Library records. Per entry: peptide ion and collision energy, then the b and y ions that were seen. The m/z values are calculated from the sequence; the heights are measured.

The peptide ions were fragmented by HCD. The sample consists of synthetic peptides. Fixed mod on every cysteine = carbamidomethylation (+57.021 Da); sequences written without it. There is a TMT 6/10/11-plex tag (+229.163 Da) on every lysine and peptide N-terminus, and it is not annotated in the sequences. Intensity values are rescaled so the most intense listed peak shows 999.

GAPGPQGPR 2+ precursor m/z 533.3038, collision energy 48
picco 175.119: 460 "y(1)", picco 272.172: 120 "y(2)", picco 287.192: 450 "b(1)", picco 329.193: 160 "y(3)", picco 358.229: 779 "b(2)", picco 455.282: 90 "b(3)", picco 512.303: 999 "b(4)", picco 554.305: 50 "y(5)", picco 708.379: 350 "y(7)", picco 737.414: 140 "b(6)"
picco 779.416: 80 "y(8)"

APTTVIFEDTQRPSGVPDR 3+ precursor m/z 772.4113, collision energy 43
picco 175.119: 999 "y(1)", picco 290.146: 20 "y(2)", picco 301.207: 539 "b(1)", picco 387.199: 190 "y(3)", picco 398.260: 30 "b(2)", picco 486.267: 30 "y(4)", picco 499.308: 80 "b(3)", picco 506.270: 30 "y(9)(2+)", picco 543.289: 60 "y(5)", picco 556.794: 280 "y(10)(2+)"
picco 600.355: 350 "b(4)", picco 614.307: 70 "y(11)(2+)", picco 630.321: 50 "y(6)", picco 699.424: 330 "b(5)", picco 727.373: 420 "y(7)", picco 752.363: 30 "y(13)(2+)", picco 794.930: 30 "b(12)(2+)", picco 808.905: 20 "y(14)(2+)", picco 812.508: 150 "b(6)", picco 908.963: 20 "y(16)(2+)"
picco 915.483: 30 "b(15)(2+)", picco 959.576: 20 "b(7)", picco 1008.013: 100 "y(18)(2+)", picco 1203.646: 50 "b(9)"

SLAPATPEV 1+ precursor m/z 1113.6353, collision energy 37
picco 247.129: 20 "y(2)", picco 317.202: 569 "b(1)", picco 344.182: 300 "y(3)", picco 430.286: 899 "b(2)", picco 445.229: 60 "y(4)", picco 501.323: 999 "b(3)", picco 598.376: 100 "b(4)", picco 613.319: 30 "y(6)", picco 669.413: 310 "b(5)", picco 770.461: 120 "b(6)"
picco 996.556: 10 "b(8)"

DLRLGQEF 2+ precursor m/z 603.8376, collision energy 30
picco 166.086: 195 "y(1)", picco 295.129: 73 "y(2)", picco 345.197: 877 "b(1)", picco 364.237: 73 "b(4)(2+)", picco 392.748: 122 "b(5)(2+)", picco 456.777: 171 "b(6)(2+)", picco 521.298: 999 "b(7)(2+)", picco 593.293: 24 "y(5)", picco 614.382: 49 "b(3)", picco 749.394: 24 "y(6)"
picco 862.478: 487 "y(7)"

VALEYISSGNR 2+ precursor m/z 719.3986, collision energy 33
picco 175.119: 390 "y(1)", picco 289.162: 40 "y(2)", picco 329.239: 999 "b(1)", picco 346.183: 70 "y(3)", picco 400.276: 619 "b(2)", picco 433.215: 80 "y(4)", picco 513.360: 360 "b(3)", picco 520.247: 200 "y(5)", picco 633.331: 120 "y(6)", picco 642.402: 699 "b(4)"
picco 796.395: 490 "y(7)", picco 805.466: 599 "b(5)", picco 918.550: 310 "b(6)", picco 925.437: 300 "y(8)", picco 1005.582: 160 "b(7)", picco 1038.521: 300 "y(9)", picco 1109.559: 909 "y(10)", picco 1149.635: 50 "b(9)", picco 1263.678: 140 "b(10)"

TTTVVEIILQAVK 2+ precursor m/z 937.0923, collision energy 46
picco 331.218: 330 "b(1)", picco 376.276: 490 "y(1)", picco 432.266: 330 "b(2)", picco 475.344: 220 "y(2)", picco 533.313: 759 "b(3)", picco 546.381: 190 "y(3)", picco 632.382: 699 "b(4)", picco 674.440: 100 "y(4)", picco 731.450: 480 "b(5)", picco 787.524: 100 "y(5)"
picco 860.493: 999 "b(6)", picco 900.608: 40 "y(6)", picco 973.577: 310 "b(7)", picco 1086.661: 100 "b(8)", picco 1199.745: 10 "b(9)"